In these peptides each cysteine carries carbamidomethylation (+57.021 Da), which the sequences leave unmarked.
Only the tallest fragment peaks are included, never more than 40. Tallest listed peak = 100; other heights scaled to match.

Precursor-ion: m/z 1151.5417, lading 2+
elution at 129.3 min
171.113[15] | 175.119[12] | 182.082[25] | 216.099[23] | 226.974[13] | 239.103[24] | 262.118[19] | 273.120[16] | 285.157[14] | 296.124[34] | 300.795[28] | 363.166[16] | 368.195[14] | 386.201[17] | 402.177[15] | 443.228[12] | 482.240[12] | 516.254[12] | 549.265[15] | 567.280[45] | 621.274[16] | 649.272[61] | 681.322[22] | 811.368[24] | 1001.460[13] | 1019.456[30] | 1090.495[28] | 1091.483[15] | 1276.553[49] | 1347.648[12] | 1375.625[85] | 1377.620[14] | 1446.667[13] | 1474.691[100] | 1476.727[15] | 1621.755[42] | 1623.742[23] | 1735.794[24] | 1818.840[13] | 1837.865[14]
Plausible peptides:
#1 GYSFGHPSSVAGEVVFNTGLGGY (99%)
Elemental formula: C105H148N26O33 | Calculated mass: 2301.0702 Da | Mass error: -0.6 ppm | Share of listed intensity explained: 77% | Protein's organism: Rattus norvegicus | Neutral mass: 2301.069 Da | Residues the ladder does not order: G1-H6, P7-V10, G12-E13, T18-L20
Peak assignments: int(VA) = 171.113, y1 = 182.082, int(NT) = 216.099, y2 = 239.103, int(FN) = 262.118, int(NTG) = 273.120, int(GLGG) = 285.157, y3 = 296.124, int(FNT) = 363.166, int(NTGL) = 386.201, y6-H2O = 549.265, y6 = 567.280, a6 = 621.274, b6 = 649.272, y7 = 681.322, y8-NH3 = 811.368, b10-H2O = 1001.460, b10 = 1019.456, b11 = 1090.495, b13 = 1276.553, b14 = 1375.625, b15 = 1474.691, b16 = 1621.755, b17 = 1735.794, b18-H2O = 1818.840

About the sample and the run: The sample under study is from Rattus norvegicus. Experimental condition: strain: Sprague-Dawley; material: liver; treatment: none (standard diet alone); dose: 0 mg/kg body weight; medium: standard diet; time: 12 weeks. The digesting enzyme was trypsin. The instrument was Q Exactive, and the fragmentation method was HCD.